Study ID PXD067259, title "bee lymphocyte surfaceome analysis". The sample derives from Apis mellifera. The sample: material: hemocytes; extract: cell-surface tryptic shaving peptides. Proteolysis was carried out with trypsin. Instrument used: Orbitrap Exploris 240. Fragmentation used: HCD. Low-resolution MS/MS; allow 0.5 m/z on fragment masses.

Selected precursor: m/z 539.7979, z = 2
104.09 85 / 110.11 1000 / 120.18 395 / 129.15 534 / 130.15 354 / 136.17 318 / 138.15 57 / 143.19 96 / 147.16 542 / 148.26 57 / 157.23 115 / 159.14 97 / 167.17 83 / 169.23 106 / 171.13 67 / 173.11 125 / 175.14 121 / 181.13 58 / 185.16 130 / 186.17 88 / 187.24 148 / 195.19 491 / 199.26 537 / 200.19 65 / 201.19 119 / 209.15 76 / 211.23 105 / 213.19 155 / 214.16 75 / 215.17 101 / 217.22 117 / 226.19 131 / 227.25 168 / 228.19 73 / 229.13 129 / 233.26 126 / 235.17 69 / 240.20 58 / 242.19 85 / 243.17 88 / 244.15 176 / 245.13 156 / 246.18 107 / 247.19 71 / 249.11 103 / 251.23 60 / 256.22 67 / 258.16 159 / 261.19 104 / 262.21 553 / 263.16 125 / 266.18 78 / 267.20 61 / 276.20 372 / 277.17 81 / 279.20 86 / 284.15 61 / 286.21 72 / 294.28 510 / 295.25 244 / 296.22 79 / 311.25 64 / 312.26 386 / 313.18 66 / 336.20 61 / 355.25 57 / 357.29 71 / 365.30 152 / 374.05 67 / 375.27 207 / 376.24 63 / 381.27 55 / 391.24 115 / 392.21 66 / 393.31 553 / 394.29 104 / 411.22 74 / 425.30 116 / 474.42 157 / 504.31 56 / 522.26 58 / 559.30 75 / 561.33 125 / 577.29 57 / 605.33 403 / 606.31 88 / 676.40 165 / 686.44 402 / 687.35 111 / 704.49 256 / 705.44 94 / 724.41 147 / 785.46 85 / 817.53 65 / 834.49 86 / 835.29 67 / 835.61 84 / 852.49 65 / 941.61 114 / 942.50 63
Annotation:
147.16 y1 +K
262.21 y2 +D
474.42 y4 +VI
686.44 y6 +PD
785.46 y7 +V
941.61 y9 +GV
195.19 b2 +HG
294.28 b3 +V
393.31 b4 +V
605.33 b6 +PD
704.49 b7 +V
817.53 b8 +I
129.15 y1-18
244.15 y2-18
357.29 y3-18
276.20 b3-18
167.17 a2
266.18 a3
365.30 a4
676.40 a7
375.27 y3 or b4-18
394.29 b4 13C
606.31 b6 13C
687.35 y6 13C
705.44 b7 13C
942.50 y9 13C
Candidate sequences:
  HGVVPDVIDK | near certain
Mods: none
Chemical formula: C48H79N13O15
Monoisotopic mass: 1077.5819 Da
Error: -0.6 ppm
Matched intensity: 41%
Protein's organism: Apis mellifera
Measured neutral mass: 1077.581 Da
Cleavage: one end was not made by the enzyme
Order not shown by the fragments: P5-D6